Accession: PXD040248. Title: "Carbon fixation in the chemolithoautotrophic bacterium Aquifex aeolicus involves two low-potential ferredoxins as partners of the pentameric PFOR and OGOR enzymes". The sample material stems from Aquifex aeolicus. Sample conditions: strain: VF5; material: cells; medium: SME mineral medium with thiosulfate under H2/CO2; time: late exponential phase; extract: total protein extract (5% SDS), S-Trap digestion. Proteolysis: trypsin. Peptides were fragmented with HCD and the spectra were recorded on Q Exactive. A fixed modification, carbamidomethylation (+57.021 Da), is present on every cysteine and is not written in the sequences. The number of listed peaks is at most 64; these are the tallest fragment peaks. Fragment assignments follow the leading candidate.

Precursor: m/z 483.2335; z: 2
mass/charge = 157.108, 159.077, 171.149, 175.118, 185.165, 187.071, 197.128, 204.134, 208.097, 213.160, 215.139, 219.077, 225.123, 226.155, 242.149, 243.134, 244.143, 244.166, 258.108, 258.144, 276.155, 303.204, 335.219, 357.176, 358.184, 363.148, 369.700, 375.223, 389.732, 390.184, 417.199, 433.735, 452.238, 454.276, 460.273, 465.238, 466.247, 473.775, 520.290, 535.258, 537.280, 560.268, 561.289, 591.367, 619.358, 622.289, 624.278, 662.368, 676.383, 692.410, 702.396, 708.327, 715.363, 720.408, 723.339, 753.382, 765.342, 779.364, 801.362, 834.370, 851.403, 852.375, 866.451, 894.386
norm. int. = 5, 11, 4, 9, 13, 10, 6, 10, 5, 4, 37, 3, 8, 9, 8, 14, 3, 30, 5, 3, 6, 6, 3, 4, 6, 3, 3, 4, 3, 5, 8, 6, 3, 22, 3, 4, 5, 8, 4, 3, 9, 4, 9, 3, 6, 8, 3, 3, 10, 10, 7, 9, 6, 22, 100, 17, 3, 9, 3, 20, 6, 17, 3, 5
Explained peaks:
215.139: a2
225.123: b2-H2O
243.134: b2
258.144: y2-H2O
276.155: y2
375.223: y3
535.258: y4
622.289: y5
723.339: y6
834.370: y7-H2O
852.375: y7
Top hit: LETSCVEK, probability 99%
Chemical formula: C39H68N10O16S
Monoisotopic mass: 964.4535 Da
Precursor mass error: -1.1 ppm
Share of listed intensity explained: 37%
Bonds covered: 6 of 7
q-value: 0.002
From protein: tRNA (guanine(26)-N(2)/guanine(27)-N(2))-dimethyltransferase (trm1, O67010)
Residues: 72-79
Species: Aquifex aeolicus
Measured neutral mass: 964.452 Da